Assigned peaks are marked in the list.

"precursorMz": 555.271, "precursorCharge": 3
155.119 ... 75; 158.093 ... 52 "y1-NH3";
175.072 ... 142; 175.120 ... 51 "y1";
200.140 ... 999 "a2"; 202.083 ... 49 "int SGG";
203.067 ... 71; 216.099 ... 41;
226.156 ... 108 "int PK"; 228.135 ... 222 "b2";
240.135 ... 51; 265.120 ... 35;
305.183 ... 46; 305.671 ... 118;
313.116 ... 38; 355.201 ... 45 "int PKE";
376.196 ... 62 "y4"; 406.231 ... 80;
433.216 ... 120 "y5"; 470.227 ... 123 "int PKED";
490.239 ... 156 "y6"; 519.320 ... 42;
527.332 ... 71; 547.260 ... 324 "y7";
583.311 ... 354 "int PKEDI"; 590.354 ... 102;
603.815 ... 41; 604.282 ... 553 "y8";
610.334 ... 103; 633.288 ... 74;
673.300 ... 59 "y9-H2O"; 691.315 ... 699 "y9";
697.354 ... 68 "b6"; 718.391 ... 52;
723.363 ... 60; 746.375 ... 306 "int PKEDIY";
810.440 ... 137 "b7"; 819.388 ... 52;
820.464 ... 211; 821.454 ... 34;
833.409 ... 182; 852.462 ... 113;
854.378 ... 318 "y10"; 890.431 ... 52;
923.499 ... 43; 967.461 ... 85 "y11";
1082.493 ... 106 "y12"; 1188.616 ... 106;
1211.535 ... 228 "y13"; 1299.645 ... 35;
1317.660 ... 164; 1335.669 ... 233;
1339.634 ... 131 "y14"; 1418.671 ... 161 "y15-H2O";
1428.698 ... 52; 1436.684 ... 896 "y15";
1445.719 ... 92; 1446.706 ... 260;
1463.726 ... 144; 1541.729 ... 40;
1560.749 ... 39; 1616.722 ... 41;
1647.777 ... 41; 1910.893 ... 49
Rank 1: (+57.02)-AVPKEDIYSGGGGGGSR
ID confidence: 70%
Other candidates: something else, probability 30%
Observed mass: 1662.791 Da

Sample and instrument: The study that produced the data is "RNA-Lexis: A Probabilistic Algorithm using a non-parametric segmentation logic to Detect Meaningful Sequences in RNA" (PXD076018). The sample comes from Homo sapiens. The proteins were cleaved with trypsin. Instrument of acquisition: Orbitrap Exploris 480. Fragments with a clear isotope pattern were recalculated as singly charged ions.